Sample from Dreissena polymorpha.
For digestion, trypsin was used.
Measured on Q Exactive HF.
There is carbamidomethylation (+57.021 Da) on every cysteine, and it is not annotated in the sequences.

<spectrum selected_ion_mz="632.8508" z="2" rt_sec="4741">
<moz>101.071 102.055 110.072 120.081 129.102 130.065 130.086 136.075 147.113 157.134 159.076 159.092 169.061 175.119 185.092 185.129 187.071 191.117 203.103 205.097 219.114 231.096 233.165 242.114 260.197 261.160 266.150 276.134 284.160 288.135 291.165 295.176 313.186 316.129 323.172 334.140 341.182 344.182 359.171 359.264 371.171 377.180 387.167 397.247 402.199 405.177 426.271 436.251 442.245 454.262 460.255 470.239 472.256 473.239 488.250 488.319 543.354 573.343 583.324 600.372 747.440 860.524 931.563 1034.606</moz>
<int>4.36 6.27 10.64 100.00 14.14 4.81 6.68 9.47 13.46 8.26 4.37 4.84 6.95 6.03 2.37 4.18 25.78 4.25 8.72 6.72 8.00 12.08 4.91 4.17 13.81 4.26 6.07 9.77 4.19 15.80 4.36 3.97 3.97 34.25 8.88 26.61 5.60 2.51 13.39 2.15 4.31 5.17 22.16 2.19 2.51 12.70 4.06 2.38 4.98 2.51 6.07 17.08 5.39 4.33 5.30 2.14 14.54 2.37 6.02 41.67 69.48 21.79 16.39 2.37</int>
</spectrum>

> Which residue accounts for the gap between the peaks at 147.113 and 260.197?
The match is leucine or isoleucine (L/I): gap 113.084, residue mass 113.084.

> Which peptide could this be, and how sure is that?
EGFAIFGPSVIK, confident

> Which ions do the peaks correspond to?
a1	102.055
immonium F	120.081
y1-H2O	129.102
y1-NH3	130.086
y1	147.113
internal AI-CO	157.134
a2	159.076
b2-H2O	169.061
internal PS	185.092
internal AI	185.129
b2	187.071
internal FA-CO	191.117
internal GF	205.097
internal FA	219.114
internal IF-CO	233.165
internal GPS	242.114
y2	260.197
internal IF	261.160
internal PSV-H2O	266.150
internal GFA	276.134
internal PSV	284.160
b3-H2O	316.129
b3	334.140
internal GPSV	341.182
y3	359.264
a4	377.180
b4-H2O	387.167
internal PSVI	397.247
b4	405.177
y5	543.354
y6	600.372
y7	747.440
y8	860.524
y9	931.563

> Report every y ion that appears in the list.
y1, y2, y3, y5, y6, y7, y8 and y9.